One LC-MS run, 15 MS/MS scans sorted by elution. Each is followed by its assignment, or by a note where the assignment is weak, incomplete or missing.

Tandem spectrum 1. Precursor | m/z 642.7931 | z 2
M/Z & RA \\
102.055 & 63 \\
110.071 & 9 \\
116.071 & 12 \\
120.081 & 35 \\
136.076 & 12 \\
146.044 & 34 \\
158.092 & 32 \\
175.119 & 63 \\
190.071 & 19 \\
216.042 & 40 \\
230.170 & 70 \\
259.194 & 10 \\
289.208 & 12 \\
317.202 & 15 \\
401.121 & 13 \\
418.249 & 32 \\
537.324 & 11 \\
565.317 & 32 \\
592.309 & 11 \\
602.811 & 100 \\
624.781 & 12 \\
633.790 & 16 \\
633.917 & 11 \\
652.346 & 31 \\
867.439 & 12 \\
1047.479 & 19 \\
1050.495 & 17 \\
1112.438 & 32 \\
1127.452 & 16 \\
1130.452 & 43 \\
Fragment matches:
y1: 175.119
b1: 317.202
b2: 418.249
b3: 565.317
b4: 652.346
b6: 867.439
y1-NH3: 158.092
y2-NH3: 401.121
a1: 289.208
a3: 537.324
p-H2O^2: 633.790
immonium F: 120.081
immonium Y: 136.076
immonium Y(ph): 216.042
tag ion: 230.170
Sequence: [TMT6plex]-STFSTNY[Phospho]R
Estimated probability: 98%
Formula: C50[13C]4H83N13[15N]O20P
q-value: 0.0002
Organism: Homo sapiens

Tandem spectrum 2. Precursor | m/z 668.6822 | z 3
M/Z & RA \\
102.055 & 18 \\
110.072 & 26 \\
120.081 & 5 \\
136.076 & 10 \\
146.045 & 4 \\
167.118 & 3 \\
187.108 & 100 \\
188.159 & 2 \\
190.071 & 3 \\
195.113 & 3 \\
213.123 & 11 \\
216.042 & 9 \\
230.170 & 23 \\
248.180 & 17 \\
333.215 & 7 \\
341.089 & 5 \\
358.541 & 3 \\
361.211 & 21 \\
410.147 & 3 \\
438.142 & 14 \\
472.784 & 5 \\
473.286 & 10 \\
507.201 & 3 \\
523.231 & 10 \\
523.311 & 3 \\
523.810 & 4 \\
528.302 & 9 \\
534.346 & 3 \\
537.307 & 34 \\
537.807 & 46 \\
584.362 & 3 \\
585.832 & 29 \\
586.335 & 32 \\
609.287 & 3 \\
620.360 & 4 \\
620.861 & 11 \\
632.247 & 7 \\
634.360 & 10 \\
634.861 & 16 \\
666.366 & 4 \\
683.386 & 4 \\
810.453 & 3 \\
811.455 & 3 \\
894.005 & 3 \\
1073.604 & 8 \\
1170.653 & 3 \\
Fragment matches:
y2: 187.108
b1: 361.211
b4^2: 472.784
b5: 1073.604
b5^2: 537.307
b6: 1170.653
b6^2: 585.832
b7^2: 634.360
b5-H2O^2: 528.302
a1: 333.215
int PP-CO: 167.118
int PP: 195.113
int PY[Phospho]: 341.089
int PPY[Phospho]: 438.142
int PEK[TMT6plex]: 584.362
int PPPPY[Phospho]: 632.247
int PEK[TMT6plex]EP: 810.453
immonium E: 102.055
immonium Y: 136.076
immonium Y(ph): 216.042
tag ion: 230.170
b5^2 isotope: 537.807
b6^2 isotope: 586.335
Sequence: [TMT6plex]-MPEK[TMT6plex]EPPPPY[Phospho]LPA
Estimated probability: 99%
Formula: C85[13C]8H145N16[15N]2O26PS
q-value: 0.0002
Organism: Homo sapiens

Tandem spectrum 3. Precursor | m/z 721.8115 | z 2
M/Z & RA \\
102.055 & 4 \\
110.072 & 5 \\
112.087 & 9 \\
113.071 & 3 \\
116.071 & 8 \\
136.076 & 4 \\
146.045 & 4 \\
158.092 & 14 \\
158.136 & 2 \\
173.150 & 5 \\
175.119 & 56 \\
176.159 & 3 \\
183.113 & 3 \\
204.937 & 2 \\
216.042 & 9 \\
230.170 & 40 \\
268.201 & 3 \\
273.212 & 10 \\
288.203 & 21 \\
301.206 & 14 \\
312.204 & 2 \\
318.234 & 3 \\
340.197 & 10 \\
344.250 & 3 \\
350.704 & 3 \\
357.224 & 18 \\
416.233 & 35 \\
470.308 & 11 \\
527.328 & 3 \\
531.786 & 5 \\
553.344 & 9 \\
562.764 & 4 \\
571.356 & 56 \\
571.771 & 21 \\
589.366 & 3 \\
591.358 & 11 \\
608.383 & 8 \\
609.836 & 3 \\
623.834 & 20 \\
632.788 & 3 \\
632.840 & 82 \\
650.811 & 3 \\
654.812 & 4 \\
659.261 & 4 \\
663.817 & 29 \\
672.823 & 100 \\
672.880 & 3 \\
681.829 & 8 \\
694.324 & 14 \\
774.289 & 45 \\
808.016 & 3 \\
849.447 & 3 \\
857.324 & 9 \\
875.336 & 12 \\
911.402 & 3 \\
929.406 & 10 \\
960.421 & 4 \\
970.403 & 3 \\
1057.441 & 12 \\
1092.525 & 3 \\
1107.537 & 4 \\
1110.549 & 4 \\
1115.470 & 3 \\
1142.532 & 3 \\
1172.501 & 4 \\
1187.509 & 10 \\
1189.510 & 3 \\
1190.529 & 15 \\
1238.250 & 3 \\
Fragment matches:
y1: 175.119
y2: 288.203
b1: 301.206
b2: 416.233
b3: 659.261
b4: 774.289
b5: 875.336
y1-NH3: 158.092
y3-H3PO4: 357.224
y4-H3PO4: 470.308
y5-H3PO4: 571.356
y7-H3PO4: 929.406
b5-H2O: 857.324
b6-H2O: 970.403
b7-H3PO4: 1057.441
a1: 273.212
p-H3PO4^2: 672.823
immonium R-NH3: 112.087
immonium Y: 136.076
immonium Y(ph): 216.042
tag ion: 230.170
Sequence: [TMT6plex]-ADY[Phospho]DTLS[Phospho]LR
Estimated probability: 99%
Formula: C53[13C]4H94N13[15N]O25P2
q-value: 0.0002
Organism: Homo sapiens

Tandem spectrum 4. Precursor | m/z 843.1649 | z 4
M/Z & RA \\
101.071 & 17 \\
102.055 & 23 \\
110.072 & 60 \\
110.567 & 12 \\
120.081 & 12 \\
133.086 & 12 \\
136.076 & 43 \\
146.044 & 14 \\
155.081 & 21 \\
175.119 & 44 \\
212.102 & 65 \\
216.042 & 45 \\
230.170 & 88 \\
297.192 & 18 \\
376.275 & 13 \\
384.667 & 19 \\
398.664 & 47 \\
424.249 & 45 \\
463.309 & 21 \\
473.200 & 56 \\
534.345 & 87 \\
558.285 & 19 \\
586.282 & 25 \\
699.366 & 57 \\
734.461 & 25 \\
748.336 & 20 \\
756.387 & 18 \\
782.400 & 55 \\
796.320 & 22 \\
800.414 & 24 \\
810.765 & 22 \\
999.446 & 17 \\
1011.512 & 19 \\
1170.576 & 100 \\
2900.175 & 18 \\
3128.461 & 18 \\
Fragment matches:
y1: 175.119
y10: 1170.576
b1: 473.200
b2: 586.282
b3: 699.366
b4: 800.414
b7: 1011.512
b4-H2O: 782.400
a2: 558.285
int PG: 155.081
int PGG: 212.102
immonium Q: 101.071
immonium E: 102.055
immonium H: 110.072
immonium Y: 136.076
immonium Y(ph): 216.042
tag ion: 230.170
Sequence: [TMT6plex]-Y[Phospho]ILTPGGLAEQPGQAEHQPESPLNETQR
Estimated probability: 90%
Formula: C140[13C]4H227N39[15N]O51P
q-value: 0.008
Organism: Homo sapiens

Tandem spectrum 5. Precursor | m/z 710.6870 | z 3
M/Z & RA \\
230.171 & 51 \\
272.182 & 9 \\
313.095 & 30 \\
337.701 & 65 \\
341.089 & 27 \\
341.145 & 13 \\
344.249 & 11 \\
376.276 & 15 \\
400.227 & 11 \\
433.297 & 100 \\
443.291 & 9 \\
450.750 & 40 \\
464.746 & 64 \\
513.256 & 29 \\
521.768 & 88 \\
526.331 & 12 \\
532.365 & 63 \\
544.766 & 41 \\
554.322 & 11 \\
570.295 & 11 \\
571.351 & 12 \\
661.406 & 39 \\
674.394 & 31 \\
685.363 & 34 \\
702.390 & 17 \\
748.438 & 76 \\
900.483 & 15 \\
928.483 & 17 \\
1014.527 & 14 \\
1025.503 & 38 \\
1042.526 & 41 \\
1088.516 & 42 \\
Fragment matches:
y1: 376.276
y2: 433.297
y3: 532.365
y4: 661.406
y5: 748.438
y7: 1088.516
y7^2: 544.766
b2: 443.291
b3: 571.351
b4: 702.390
b5^2: 400.227
b6: 928.483
b6^2: 464.746
b7: 1042.526
b7^2: 521.768
b8^2: 570.295
b3-NH3: 554.322
b4-NH3: 685.363
b7-NH3: 1025.503
b7-NH3^2: 513.256
a4: 674.394
a7: 1014.527
int PY[Phospho]-CO: 313.095
int PY[Phospho]: 341.089
int PEN: 341.145
tag ion: 230.171
Sequence: [TMT6plex]-RGQMPENPY[Phospho]SEVGK[TMT6plex]
Estimated probability: 98%
Formula: C83[13C]8H147N22[15N]2O30PS
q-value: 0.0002
Organism: Homo sapiens

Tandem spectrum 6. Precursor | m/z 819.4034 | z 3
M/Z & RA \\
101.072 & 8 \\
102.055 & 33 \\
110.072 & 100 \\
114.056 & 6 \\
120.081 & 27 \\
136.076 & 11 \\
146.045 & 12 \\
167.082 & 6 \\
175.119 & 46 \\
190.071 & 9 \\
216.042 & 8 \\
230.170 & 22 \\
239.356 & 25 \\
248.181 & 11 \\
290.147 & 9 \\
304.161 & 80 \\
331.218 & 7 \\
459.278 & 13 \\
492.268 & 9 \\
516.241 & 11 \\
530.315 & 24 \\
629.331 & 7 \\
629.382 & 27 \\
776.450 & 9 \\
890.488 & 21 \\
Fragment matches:
y1: 175.119
y2: 304.161
y4: 516.241
y5: 629.331
b1: 331.218
b2: 459.278
b3: 530.315
b4: 629.382
b5: 776.450
b6: 890.488
immonium Q: 101.072
immonium E: 102.055
immonium H: 110.072
immonium F: 120.081
immonium Y: 136.076
immonium Y(ph): 216.042
tag ion: 230.170
Sequence: [TMT6plex]-TQAVFNHTEDY[Phospho]VLLPDER
Estimated probability: 85%
Close rivals: another sequence or form [15%]
Formula: C103[13C]4H164N26[15N]O37P
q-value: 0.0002
Organism: Homo sapiens

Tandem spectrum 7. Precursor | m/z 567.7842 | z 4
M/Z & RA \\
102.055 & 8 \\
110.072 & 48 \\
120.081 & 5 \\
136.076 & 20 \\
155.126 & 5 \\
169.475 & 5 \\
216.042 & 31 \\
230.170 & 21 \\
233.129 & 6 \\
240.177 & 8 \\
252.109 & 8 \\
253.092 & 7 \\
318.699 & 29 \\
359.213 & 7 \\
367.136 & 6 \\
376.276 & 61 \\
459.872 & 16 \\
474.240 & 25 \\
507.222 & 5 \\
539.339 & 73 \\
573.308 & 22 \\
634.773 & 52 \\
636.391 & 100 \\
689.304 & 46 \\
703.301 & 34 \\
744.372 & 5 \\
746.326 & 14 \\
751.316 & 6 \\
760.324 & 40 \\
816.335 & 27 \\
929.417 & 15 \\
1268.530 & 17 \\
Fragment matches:
y1: 376.276
y2: 539.339
y3: 636.391
y3^2: 318.699
b1: 359.213
b2: 474.240
b3: 573.308
b4: 816.335
b5: 929.417
b8: 1268.530
b8^2: 634.773
b9^2: 703.301
b10^2: 760.324
b10^3: 507.222
b10-H2O^2: 751.316
int HN: 252.109
int HD: 253.092
int DHN: 367.136
immonium E: 102.055
immonium H: 110.072
immonium Y: 136.076
immonium Y(ph): 216.042
tag ion: 230.170
Sequence: [TMT6plex]-EDVY[Phospho]LSHDHNIPYK[TMT6plex]
Estimated probability: 99%
Formula: C94[13C]8H153N22[15N]2O32P
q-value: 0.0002
Organism: Homo sapiens

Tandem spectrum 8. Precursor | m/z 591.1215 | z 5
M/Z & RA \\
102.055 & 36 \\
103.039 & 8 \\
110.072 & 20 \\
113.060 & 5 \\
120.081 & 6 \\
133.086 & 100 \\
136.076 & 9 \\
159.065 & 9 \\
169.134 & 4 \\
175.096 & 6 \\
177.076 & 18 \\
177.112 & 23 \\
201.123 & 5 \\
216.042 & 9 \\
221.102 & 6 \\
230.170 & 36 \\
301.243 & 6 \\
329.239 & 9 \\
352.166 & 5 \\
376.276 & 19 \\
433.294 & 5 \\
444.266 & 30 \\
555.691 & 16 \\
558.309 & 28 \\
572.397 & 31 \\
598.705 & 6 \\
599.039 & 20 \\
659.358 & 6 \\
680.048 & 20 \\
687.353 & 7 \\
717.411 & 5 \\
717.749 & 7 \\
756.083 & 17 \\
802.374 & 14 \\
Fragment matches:
y1: 376.276
y3: 572.397
y10^3: 555.691
y11^3: 598.705
y13^3: 717.411
b1: 329.239
b2: 444.266
b3: 558.309
b4: 687.353
b5: 802.374
a1: 301.243
a4: 659.358
immonium E: 102.055
immonium H: 110.072
immonium Y: 136.076
immonium Y(ph): 216.042
tag ion: 230.170
y13^3 isotope: 717.749
Sequence: [TMT6plex]-VDNEDIY[Phospho]ESRHEIK[TMT6plex]LPVK[TMT6plex]
Estimated probability: 80%
Close rivals: [TMT6plex]-VDNEDIYES[Phospho]RHEIK[TMT6plex]LPVK[TMT6plex] [15%]
Too few site-determining ions to place the modification firmly.
Organism: Homo sapiens

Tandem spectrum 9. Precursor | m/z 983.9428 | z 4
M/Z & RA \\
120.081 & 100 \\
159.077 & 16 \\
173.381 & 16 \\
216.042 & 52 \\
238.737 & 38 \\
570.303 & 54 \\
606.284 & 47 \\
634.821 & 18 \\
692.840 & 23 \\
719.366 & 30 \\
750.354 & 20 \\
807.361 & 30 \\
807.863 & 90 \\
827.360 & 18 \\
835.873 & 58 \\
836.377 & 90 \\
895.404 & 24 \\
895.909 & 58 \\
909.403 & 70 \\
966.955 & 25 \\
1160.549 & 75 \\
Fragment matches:
y6: 606.284
y7: 719.366
y12: 1160.549
b9^2: 570.303
b10^2: 634.821
b13^2: 807.361
b14^2: 835.873
b15^2: 909.403
y14-NH3^2: 692.840
b14-NH3^2: 827.360
int GT: 159.077
immonium F: 120.081
immonium Y(ph): 216.042
b14^2 isotope: 836.377
Sequence: [TMT6plex]-GGRPQVAEDEDDDGFIEDNY[Phospho]IQPGTGELGTEGSR
Estimated probability: 60%
Close rivals: another sequence or form [40%]

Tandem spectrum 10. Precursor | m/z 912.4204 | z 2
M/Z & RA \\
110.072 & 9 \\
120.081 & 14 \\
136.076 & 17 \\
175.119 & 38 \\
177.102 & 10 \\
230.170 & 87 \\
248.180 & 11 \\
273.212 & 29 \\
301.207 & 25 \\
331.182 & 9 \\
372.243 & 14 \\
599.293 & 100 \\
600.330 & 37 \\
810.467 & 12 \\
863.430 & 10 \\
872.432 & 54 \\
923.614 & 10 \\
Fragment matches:
y1: 175.119
y5: 599.293
b1: 301.207
b2: 372.243
b6: 600.330
b8: 810.467
a1: 273.212
p-H3PO4^2: 863.430
immonium F: 120.081
immonium Y: 136.076
tag ion: 230.170
Sequence: [TMT6plex]-AAGGGGPLY[Phospho]GDGYGFR
Estimated probability: 90%
Formula: C76[13C]4H116N20[15N]O26P
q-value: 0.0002
Organism: Homo sapiens

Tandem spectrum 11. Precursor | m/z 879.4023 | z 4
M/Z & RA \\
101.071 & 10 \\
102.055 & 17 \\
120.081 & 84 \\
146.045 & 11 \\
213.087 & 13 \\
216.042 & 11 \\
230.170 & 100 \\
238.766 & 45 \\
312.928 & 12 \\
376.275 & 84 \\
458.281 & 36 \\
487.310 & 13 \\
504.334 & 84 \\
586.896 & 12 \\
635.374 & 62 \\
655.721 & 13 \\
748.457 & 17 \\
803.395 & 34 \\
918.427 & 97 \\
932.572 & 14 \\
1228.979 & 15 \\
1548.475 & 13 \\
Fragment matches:
y1: 376.275
y2: 504.334
y3: 635.374
y4: 748.457
y6: 932.572
b2: 458.281
b5: 803.395
b6: 918.427
y2-NH3: 487.310
int DP: 213.087
immonium Q: 101.071
immonium E: 102.055
immonium F: 120.081
immonium Y(ph): 216.042
tag ion: 230.170
Sequence: [TMT6plex]-LDETDDPDDY[Phospho]GDRESGC[Carbamidomethyl]SFVLALMQK[TMT6plex]
Estimated probability: 50%
Close rivals: [TMT6plex]-LDETDDPDDYGDRESGC[Carbamidomethyl]S[Phospho]FVLALMQK[TMT6plex] [20%]; [TMT6plex]-LDETDDPDDYGDRES[Phospho]GC[Carbamidomethyl]SFVLALMQK[TMT6plex] [20%]
Too few site-determining ions to place the modification firmly.
Organism: Homo sapiens

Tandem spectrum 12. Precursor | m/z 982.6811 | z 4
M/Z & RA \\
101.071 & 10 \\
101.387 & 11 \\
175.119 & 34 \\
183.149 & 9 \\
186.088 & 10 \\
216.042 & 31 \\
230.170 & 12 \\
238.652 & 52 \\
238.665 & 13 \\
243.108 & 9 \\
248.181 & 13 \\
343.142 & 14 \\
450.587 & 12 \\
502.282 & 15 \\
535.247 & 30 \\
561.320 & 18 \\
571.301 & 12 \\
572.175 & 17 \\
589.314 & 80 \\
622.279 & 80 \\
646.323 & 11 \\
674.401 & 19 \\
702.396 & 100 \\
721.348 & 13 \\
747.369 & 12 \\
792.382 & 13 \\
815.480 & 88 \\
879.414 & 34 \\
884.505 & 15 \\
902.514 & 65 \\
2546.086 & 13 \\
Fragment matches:
y1: 175.119
y5: 535.247
y6: 622.279
y7: 721.348
y8: 792.382
y9: 879.414
b3: 502.282
b4: 589.314
b5: 702.396
b6: 815.480
b7: 902.514
b4-H2O: 571.301
b7-H2O: 884.505
a4: 561.320
a5: 674.401
int QG: 186.088
int NQ: 243.108
int PMN: 343.142
int PSSGY[Phospho]: 572.175
immonium Q: 101.071
immonium Y(ph): 216.042
tag ion: 230.170
Sequence: [TMT6plex]-GSQSLLSPSSGY[Phospho]MPMNQGNLGESC[Carbamidomethyl]QESAVSGSSER
Estimated probability: 25%
Close rivals: [TMT6plex]-GSQSLLSPSS[Phospho]GYMPMNQGNLGESC[Carbamidomethyl]QESAVSGSSER [20%]; [TMT6plex]-GSQSLLSPSSGYMPMNQGNLGES[Phospho]C[Carbamidomethyl]QESAVSGSSER [20%]; [TMT6plex]-GSQSLLSPS[Phospho]SGYMPMNQGNLGESC[Carbamidomethyl]QESAVSGSSER [20%]
Too few site-determining ions to place the modification firmly.
Organism: Homo sapiens

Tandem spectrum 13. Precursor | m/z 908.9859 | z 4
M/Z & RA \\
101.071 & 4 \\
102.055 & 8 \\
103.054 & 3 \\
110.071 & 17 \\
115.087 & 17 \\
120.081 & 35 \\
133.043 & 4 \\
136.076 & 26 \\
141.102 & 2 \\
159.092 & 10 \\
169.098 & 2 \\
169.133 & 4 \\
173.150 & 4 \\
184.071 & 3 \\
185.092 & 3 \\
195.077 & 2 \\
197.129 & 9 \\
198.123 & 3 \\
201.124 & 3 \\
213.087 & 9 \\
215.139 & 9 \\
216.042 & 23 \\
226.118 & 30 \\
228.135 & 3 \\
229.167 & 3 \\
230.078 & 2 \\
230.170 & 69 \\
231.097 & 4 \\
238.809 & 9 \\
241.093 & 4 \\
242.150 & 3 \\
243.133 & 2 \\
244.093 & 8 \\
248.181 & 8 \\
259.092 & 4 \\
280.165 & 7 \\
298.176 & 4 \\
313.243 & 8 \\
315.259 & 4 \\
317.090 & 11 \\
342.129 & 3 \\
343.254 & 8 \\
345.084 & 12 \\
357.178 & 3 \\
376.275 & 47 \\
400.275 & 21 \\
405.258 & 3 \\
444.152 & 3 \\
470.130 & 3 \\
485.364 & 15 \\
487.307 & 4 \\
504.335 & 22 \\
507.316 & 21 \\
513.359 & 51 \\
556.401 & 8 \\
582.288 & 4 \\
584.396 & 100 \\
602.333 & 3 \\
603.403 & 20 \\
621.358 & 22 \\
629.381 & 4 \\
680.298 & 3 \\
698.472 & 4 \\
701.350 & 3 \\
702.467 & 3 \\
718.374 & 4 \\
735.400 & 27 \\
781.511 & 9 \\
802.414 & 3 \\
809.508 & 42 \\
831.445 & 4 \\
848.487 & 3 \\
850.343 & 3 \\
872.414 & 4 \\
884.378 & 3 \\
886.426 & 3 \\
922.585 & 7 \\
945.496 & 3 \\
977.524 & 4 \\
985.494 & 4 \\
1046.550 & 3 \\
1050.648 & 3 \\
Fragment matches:
y1: 376.275
y2: 507.316
y3: 621.358
y4: 735.400
y5: 848.487
y6: 977.524
b1: 343.254
b2: 400.275
b3: 513.359
b4: 584.396
b6: 809.508
b7: 922.585
b8: 1050.648
y4-NH3: 718.374
a1: 315.259
a3: 485.364
a4: 556.401
a6: 781.511
int AP-CO: 141.102
int AP: 169.098
int PQ-CO: 198.123
int TE-H2O: 213.087
int EI-CO: 215.139
int PQ: 226.118
int IN: 228.135
int TE: 231.097
int QI: 242.150
int EI: 243.133
int QD: 244.093
int EE: 259.092
int IQD: 357.178
int PQIQD: 582.288
int GK[TMT6plex]VD: 629.381
immonium Q: 101.071
immonium E: 102.055
immonium F: 120.081
immonium Y: 136.076
immonium Y(ph): 216.042
tag ion: 230.170
Sequence: [TMT6plex]-LGLAPQIQDLY[Phospho]GK[TMT6plex]VDFTEEEINNMK[TMT6plex]
Estimated probability: 65%
Close rivals: [TMT6plex]-LGLAPQIQDLYGK[TMT6plex]VDFT[Phospho]EEEINNMK[TMT6plex] [25%]
Too few site-determining ions to place the modification firmly.
Organism: Homo sapiens

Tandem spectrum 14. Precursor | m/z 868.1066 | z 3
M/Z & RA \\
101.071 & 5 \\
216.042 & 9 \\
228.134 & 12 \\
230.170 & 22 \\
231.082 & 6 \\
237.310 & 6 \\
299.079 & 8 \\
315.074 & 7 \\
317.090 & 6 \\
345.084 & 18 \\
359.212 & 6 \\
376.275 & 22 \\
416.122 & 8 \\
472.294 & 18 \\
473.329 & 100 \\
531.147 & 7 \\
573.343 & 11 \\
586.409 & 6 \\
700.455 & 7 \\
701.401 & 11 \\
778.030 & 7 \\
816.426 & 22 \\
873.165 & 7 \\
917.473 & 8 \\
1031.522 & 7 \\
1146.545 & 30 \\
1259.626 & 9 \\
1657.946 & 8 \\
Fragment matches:
y1: 376.275
y2: 473.329
y3: 586.409
y4: 700.455
b1: 359.212
b2: 472.294
b3: 573.343
b4: 701.401
b5: 816.426
b6: 917.473
b7: 1031.522
b8: 1146.545
b9: 1259.626
int LN: 228.134
int Y[Phospho]A: 315.074
int TY[Phospho]-CO: 317.090
int TY[Phospho]: 345.084
int TY[Phospho]A: 416.122
int TY[Phospho]AD: 531.147
immonium Q: 101.071
immonium Y(ph): 216.042
tag ion: 230.170
Sequence: [TMT6plex]-EITQDTNDITY[Phospho]ADLNLPK[TMT6plex]
Estimated probability: 80%
Close rivals: [TMT6plex]-EITQDTNDIT[Phospho]YADLNLPK[TMT6plex] [15%]
Too few site-determining ions to place the modification firmly.
Organism: Homo sapiens

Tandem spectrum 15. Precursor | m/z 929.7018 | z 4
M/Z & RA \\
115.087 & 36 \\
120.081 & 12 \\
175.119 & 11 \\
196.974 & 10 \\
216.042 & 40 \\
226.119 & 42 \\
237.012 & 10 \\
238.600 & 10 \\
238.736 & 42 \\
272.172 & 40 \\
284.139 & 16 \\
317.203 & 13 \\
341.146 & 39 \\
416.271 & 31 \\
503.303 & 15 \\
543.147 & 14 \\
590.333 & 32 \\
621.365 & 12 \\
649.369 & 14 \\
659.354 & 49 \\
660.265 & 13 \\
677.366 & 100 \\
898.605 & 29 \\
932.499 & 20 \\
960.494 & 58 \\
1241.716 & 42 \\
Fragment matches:
y1: 175.119
y2: 272.172
y6: 898.605
y9: 1241.716
y9^2: 621.365
b1: 317.203
b2: 416.271
b3: 503.303
b4: 590.333
b5: 677.366
b7: 960.494
b5-H2O: 659.354
a5: 649.369
a7: 932.499
int PQ: 226.119
int PW: 284.139
int PQD: 341.146
int PSDY[Phospho]: 543.147
int PQDGFD: 660.265
immonium F: 120.081
immonium Y(ph): 216.042
Sequence: [TMT6plex]-SVSSSPWLPQDGFDPSDY[Phospho]AEPMDAVVK[TMT6plex]PR
Estimated probability: 60%
Close rivals: [TMT6plex]-SVSSSPWLPQDGFDPS[Phospho]DYAEPMDAVVK[TMT6plex]PR [25%]
Too few site-determining ions to place the modification firmly.
Organism: Homo sapiens

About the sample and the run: The specimen is from Homo sapiens. Experimental condition: material: epithelial cells; health: HER2-positive breast cancer; extract: phosphotyrosine immunoprecipitation and IMAC phosphopeptide enrichment. Enzyme: trypsin. MS instrument: Q Exactive | fragmentation: HCD.